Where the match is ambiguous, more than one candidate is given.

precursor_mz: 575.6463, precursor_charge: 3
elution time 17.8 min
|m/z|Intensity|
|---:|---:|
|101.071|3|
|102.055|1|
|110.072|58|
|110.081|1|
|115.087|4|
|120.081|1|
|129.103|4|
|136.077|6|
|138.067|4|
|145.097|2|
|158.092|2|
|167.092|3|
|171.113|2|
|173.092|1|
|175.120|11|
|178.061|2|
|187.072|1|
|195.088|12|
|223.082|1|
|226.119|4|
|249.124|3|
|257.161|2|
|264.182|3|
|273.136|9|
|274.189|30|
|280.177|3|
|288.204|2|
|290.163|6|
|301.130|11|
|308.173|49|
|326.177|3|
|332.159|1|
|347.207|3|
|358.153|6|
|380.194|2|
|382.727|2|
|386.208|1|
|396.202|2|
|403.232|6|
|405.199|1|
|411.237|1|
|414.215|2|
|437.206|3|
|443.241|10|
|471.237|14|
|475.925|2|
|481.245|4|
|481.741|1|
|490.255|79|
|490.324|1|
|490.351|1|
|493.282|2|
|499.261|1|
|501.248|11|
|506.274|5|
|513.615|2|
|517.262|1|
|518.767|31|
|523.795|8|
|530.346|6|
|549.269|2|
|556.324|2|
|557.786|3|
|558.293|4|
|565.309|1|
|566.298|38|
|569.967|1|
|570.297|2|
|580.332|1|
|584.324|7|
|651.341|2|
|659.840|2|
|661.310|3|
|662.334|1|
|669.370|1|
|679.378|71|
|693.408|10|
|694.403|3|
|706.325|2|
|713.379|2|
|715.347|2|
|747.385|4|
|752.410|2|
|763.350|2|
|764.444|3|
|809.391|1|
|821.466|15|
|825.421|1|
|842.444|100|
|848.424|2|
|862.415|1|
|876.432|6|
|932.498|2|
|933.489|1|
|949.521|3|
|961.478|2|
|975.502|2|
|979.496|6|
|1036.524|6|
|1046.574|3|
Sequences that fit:
  ADLHEIPQGAYNIRK (prob. 0.98)
Formula: C76H121N23O23
Theoretical neutral mass: 1723.9006 Da
Mass error: +9.6 ppm
Matched intensity: 19%
Bonds covered: 9 of 14
Protein match: Conserved protein (DEACI_2399, A0A8S0WYY6)
Precursor neutral mass: 1723.917 Da
Labelled peaks:
- 101.071: Imm-Q
- 102.055: Imm-E
- 110.072: Imm-H
- 129.103: y1-H2O+
- 136.077: Imm-Y
- 187.072: b2+
- 257.161: y4-NH3++
- 347.207: y5++
- 382.727: y6++
- 411.237: y7++
- 475.925: y12+++
- 481.245: b9++
- 523.795: y9++
- 530.346: y4+
- 569.967: precursor-NH3+++
- 570.297: precursor-NH3+++ isotope
- 580.332: y10++
- 693.408: y5+
- 713.379: y12++
- 764.444: y6+
- 821.466: y7+
- 932.498: y8-NH3+
- 933.489: a9+
- 949.521: y8+
- 961.478: b9+
- 1046.574: y9+

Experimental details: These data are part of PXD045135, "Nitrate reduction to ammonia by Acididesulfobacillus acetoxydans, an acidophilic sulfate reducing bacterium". Organism: Acididesulfobacillus acetoxydans. Conditions of this sample: strain: DSM 29876; material: cells; medium: anoxic basal medium with glycerol and yeast extract; time: mid-exponential phase; treatment: nitrate as electron acceptor (20 mM nitrate). Protein digestion was performed with trypsin. Instrument: Orbitrap Exploris 480; fragmentation: HCD.